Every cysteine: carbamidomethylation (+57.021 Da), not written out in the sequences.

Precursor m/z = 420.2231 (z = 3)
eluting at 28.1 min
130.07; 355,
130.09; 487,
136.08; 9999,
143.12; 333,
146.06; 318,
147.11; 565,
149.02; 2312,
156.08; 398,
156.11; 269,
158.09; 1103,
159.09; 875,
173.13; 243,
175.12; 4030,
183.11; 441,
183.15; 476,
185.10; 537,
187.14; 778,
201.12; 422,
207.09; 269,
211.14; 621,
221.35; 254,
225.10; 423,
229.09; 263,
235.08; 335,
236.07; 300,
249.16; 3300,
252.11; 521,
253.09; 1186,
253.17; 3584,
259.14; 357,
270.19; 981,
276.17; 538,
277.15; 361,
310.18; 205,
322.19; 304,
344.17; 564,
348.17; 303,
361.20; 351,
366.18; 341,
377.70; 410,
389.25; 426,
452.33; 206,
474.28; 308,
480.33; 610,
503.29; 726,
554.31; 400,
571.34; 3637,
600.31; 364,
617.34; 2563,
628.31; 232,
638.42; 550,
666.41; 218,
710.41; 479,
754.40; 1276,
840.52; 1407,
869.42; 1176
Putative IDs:
1. LYLDHNNLTR | 99%
Theoretical neutral mass: 1257.6466 Da
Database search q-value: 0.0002
Organism: Equus caballus
Identified fragments: 136.08 -> immonium Y, 175.12 -> y1, 249.16 -> a2, 617.34 -> y5, 754.40 -> y6, 253.09 -> internal DH, 869.42 -> y7, 158.09 -> y1-NH3, 503.29 -> y4, 276.17 -> y2, 252.11 -> internal HN, 389.25 -> y3, 225.10 -> internal DH-CO, 377.70 -> y6++, 600.31 -> y5-NH3, 277.15 -> b2, 366.18 -> internal LDH, 229.09 -> internal NN

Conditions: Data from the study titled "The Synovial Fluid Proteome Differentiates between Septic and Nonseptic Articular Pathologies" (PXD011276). Sample species: Equus caballus. Sample conditions: material: synovial fluid; health: healthy; collection: post mortem, abattoir; extract: ProteoMiner low-abundance protein enrichment, on-bead tryptic digest. The digest was prepared with trypsin. Acquisition instrument: Q Exactive.